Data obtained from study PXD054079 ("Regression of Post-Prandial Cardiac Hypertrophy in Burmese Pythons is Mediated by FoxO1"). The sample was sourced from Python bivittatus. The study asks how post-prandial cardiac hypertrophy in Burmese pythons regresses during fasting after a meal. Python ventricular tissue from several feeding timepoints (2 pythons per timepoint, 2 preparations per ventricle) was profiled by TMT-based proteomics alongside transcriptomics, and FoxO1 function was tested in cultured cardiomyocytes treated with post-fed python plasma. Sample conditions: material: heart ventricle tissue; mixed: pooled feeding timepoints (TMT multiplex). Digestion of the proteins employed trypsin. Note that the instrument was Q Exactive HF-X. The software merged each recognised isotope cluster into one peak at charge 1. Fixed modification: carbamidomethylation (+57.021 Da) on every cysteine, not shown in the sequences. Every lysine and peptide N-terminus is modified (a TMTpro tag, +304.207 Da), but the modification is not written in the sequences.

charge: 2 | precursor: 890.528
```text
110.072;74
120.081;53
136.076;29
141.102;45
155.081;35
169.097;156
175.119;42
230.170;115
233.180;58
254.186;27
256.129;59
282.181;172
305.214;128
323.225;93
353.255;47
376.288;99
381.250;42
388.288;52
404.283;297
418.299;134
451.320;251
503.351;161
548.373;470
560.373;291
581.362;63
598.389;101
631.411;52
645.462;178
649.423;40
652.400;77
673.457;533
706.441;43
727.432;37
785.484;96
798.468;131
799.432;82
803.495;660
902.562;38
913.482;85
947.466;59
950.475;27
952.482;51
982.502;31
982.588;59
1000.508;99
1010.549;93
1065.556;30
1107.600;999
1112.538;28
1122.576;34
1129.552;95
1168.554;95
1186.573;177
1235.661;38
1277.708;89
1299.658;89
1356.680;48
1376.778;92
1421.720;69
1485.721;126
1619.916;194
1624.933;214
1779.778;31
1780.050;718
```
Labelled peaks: [(1107.60, "y7"), (1780.05, "prec"), (673.46, "b4"), (404.28, "b1"), (560.37, "b3"), (451.32, "y1"), (645.46, "a4"), (503.35, "b2"), (798.47, "y4"), (305.21, "whole tag"), (598.39, "y2"), (376.29, "a1"), (1010.55, "y6"), (1376.78, "y10"), (1277.71, "y9"), (581.36, "y2-NH3"), (982.59, "b7"), (120.08, "immonium F"), (727.43, "y3")]
Best match: VVGLPPDAEFK
ID confidence: 99%
Mods: only the fixed ones; Theoretical neutral mass: 1779.0428 Da; Share of listed intensity explained: 50%; Cleavages seen: 9 of 10; From protein: valine--tRNA ligase (VARS, A0A9F2R0Q3); Location: 31-41; Organism: Python bivittatus